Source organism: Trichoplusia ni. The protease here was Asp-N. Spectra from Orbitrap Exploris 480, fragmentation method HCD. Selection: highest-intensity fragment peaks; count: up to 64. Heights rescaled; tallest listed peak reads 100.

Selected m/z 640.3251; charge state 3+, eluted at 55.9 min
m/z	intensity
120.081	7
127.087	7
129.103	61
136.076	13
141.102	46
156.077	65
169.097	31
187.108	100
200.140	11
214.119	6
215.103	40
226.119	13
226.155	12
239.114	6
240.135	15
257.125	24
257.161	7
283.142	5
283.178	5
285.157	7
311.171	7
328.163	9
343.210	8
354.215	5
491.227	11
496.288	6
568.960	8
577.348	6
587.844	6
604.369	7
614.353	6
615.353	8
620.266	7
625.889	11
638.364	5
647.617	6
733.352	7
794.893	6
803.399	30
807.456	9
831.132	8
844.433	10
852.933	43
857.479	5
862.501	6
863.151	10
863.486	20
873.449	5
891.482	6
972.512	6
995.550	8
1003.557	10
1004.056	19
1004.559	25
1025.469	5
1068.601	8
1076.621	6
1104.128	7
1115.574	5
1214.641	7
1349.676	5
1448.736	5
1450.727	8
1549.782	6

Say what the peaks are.
156.077: y1 | 257.125: y2 | 328.163: y3 | 491.227: y4 | 620.266: y5 | 733.352: y6 | 803.399: y14²⁺ | 852.933: y15²⁺ | 568.960: y15³⁺ | 215.103: b2 | 239.114: y2-H2O | 794.893: y14-NH3²⁺ | 187.108: a2 | 200.140: int(AK) | 136.076: imm. Y

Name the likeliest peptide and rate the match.
DVVSIRAKDSDLEYATH
Confidence: 99%